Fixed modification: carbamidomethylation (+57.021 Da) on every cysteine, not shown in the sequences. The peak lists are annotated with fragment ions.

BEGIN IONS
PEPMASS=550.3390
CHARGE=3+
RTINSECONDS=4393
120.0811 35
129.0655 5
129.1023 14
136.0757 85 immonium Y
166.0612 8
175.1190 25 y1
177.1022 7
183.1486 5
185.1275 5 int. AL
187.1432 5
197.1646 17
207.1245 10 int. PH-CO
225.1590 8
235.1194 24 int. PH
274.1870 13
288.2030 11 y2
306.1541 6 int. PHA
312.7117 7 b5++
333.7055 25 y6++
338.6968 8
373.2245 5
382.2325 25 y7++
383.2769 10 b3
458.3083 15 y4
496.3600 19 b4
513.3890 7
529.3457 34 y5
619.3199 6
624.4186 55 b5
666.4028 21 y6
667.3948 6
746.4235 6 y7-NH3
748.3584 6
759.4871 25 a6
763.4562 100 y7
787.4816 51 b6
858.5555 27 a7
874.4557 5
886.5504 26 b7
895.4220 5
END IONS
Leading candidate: RLLLQYVPHALGLR
Probability correct: 99%
Lower-ranked matches: none
Chemical formula: C77H129N23O17
Explained intensity: 79%
Cleavages seen: 10 of 13
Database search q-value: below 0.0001
Taxon: Myxococcus xanthus
Observed mass: 1647.995 Da
Order not shown by the fragments: R1-L3, L11-G12

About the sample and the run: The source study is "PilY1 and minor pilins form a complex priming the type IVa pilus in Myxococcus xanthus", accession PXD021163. In terms of species, the sample is from Myxococcus xanthus DK 1622. Experimental condition: strain: DK1622 derivative. The peptides result from digestion with trypsin. Data acquired on Q Exactive.